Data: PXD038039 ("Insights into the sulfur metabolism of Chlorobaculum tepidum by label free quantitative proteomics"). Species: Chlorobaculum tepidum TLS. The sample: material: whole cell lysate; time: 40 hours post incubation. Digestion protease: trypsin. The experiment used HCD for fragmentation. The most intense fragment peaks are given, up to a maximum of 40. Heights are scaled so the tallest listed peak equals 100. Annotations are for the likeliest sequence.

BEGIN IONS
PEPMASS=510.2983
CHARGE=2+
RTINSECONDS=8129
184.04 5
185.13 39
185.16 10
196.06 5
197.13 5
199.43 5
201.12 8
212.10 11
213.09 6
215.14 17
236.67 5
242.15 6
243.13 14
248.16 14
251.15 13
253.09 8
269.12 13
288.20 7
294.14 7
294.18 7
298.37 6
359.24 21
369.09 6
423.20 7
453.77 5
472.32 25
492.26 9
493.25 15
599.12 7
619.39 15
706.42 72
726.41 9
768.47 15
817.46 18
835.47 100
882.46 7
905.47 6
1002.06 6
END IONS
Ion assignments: 288.20 is y2; 359.24 is y3; 472.32 is y4; 619.39 is y5; 706.42 is y6; 835.47 is y7; 185.13 is b2; 817.46 is y7-H2O; 215.14 is int LE-CO; 243.13 is int LE
Suggested sequence: ALESFLALR [very high]
Chemical formula: C47H78N12O13
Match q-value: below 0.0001
Organism: Chlorobaculum tepidum
Stretches of unproven order: A1-L2, L8-R9